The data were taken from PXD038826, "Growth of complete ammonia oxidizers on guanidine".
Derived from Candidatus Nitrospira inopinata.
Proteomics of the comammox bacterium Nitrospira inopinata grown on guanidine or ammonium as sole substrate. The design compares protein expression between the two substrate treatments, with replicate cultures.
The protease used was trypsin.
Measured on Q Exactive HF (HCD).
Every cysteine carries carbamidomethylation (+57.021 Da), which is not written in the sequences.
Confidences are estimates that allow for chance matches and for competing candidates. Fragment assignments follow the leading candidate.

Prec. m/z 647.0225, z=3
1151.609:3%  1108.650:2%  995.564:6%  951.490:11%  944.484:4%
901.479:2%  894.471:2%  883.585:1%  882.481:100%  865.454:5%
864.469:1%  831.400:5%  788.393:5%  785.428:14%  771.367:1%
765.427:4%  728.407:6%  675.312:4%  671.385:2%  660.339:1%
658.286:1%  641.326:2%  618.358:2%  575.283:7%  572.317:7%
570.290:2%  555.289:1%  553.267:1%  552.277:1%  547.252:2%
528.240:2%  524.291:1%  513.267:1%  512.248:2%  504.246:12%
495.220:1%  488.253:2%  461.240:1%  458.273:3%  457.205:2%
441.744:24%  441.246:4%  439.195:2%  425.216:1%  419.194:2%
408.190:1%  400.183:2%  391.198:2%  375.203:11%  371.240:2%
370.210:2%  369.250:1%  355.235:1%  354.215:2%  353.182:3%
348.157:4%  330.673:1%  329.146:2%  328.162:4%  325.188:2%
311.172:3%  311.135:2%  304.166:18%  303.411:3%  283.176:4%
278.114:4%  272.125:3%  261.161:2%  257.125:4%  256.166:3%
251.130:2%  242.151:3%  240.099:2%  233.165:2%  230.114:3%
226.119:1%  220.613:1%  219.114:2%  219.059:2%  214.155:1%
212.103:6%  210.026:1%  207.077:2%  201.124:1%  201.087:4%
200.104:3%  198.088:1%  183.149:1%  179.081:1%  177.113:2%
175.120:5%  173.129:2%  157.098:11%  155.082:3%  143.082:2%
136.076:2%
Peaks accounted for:
155.082  int(PG)
157.098  b1
175.120  y1
200.104  int(AQ)
201.087  int(AE)
212.103  int(PGG)
214.155  int(QL-CO)
219.114  int(FA)
242.151  int(QL)
257.125  int(QQ)
272.125  int(AEA)
304.166  b2
311.135  int(EAQ-H2O)
311.172  int(PGGV)
325.188  int(IPGG)
328.162  int(AQQ)
329.146  int(EAQ)
348.157  int(FAE)
354.215  y3-NH3
355.235  int(QLI)
370.210  int(QQL)
371.240  y3
375.203  b3
400.183  int(AEAQ)
419.194  int(FAEA)
425.216  int(PGGVN)
441.246  y4-NH3
441.744  y9++
457.205  int(EAQQ)
458.273  y4
504.246  b4
512.248  int(PGGVNS)
555.289  y5-NH3
572.317  y5
575.283  b5
671.385  y6
728.407  y7
785.428  y8
831.400  b7
864.469  y9-H2O
865.454  y9-NH3
882.481  y9
944.484  b8
995.564  y10
1108.650  y11
Call: [Carbamyl]-LFAEAQQLIPGGVNSPVR [highly likely, 90%]
Modifications: carbamylation on the N-terminus
Precursor error: +6.9 ppm
Backbone bonds with an ion: 15 of 17
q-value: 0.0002
Protein: Glutamate-1-semialdehyde 2,1-aminomutase (hemL, A0A0S4KPV0)
Position in protein: 36-53
Neutral mass: 1938.046 Da
Stretches of unproven order: P16-V17